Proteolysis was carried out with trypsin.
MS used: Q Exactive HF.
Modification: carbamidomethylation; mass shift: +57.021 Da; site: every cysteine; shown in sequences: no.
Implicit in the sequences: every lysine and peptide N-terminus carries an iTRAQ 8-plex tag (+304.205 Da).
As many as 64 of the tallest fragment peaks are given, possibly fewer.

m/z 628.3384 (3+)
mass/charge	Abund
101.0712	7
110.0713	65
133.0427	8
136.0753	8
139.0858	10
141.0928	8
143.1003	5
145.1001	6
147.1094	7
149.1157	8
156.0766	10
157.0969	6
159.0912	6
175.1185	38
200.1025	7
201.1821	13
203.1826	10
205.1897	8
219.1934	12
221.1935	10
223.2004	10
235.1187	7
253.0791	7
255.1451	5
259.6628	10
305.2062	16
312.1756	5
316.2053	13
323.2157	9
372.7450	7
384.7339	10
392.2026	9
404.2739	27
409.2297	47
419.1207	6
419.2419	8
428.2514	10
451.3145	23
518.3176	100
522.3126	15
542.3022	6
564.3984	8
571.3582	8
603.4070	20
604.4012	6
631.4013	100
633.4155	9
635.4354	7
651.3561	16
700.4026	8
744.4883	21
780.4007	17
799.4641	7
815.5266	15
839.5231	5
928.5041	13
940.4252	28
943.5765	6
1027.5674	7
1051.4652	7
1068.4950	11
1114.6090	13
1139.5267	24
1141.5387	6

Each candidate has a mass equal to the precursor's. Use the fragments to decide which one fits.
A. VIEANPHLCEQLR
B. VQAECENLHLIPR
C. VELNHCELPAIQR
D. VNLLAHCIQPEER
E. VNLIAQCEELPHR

Answer: E (VNLIAQCEELPHR).

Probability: 99%
Assignments: 101.0712 -> imm. Q, 110.0713 -> imm. H, 133.0427 -> imm. C(cam), 175.1185 -> y1, 200.1025 -> internal-AQ, 235.1187 -> internal-PH, 312.1756 -> y2, 392.2026 -> y3-NH3, 404.2739 -> b1, 409.2297 -> y3, 419.1207 -> internal-CEE, 518.3176 -> b2, 522.3126 -> y4, 603.4070 -> a3, 631.4013 -> b3, 651.3561 -> y5, 744.4883 -> b4, 780.4007 -> y6, 815.5266 -> b5, 940.4252 -> y7, 943.5765 -> b6, 1051.4652 -> y8-NH3, 1068.4950 -> y8, 1139.5267 -> y9